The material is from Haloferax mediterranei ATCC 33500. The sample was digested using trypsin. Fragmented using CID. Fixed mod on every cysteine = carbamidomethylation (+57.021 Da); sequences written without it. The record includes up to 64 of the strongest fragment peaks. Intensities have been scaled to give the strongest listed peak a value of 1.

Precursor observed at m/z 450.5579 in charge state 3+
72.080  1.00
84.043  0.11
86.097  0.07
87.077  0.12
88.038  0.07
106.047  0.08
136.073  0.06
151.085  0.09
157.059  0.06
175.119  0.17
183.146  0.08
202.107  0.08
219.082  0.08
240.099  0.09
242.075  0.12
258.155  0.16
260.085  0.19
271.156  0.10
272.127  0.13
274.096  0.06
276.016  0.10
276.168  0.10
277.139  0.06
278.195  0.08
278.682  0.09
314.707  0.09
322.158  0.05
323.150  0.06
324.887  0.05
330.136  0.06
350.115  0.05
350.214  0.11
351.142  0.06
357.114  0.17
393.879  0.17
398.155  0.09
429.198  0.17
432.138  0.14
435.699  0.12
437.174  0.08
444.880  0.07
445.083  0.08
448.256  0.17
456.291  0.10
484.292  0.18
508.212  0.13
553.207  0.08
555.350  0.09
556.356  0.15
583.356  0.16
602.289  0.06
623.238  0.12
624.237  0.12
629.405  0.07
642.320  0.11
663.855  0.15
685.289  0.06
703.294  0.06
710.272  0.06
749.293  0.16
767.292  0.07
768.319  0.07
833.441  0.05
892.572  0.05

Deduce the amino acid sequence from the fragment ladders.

The precursor at m/z 450.5579, charge 3+, has a neutral mass of 1348.652 Da.

The y series is read from the C-terminus and starts from water plus a proton (19.018):
y1 175.119: +156.101 = R
y2 322.158: +147.039 = M(+15.99)
y3 437.174: +115.016 = D
y4 508.212: +71.038 = A
y5 623.238: +115.026 = D
y6 710.272: +87.034 = S
y7 767.292: +57.020 = G
Remainder from the last y ion to MH+: 582.37 = a gap, left open

From a start of one proton (1.007), the b ions read from the N-terminal end:
b? 484.292: +483.285 = a gap, left open
b? 583.356: +99.064 = V

Together the steps give <483.285>VGSDADM(ox)R, with each open stretch written as its mass.

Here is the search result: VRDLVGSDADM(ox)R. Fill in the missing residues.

483.285 Da is VRDL, whose residues add up to 483.281.
Whole peptide: calculated 1348.641 Da, measured 1348.652.

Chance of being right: 90%
Marked peaks:
m/z 175.119: y1
m/z 322.158: y2
m/z 437.174: y3
m/z 508.212: y4
m/z 623.238: y5
m/z 710.272: y6
m/z 767.292: y7
m/z 484.292: b4
m/z 583.356: b5
m/z 258.155: y2-CH4SO
m/z 703.294: y7-CH4SO
m/z 749.293: y7-H2O
m/z 456.291: a4
m/z 444.880: p-NH3³⁺
m/z 242.075: GSD-H2O internal
m/z 260.085: GSD internal
m/z 72.080: imm. V
m/z 86.097: imm. L/I
m/z 88.038: imm. D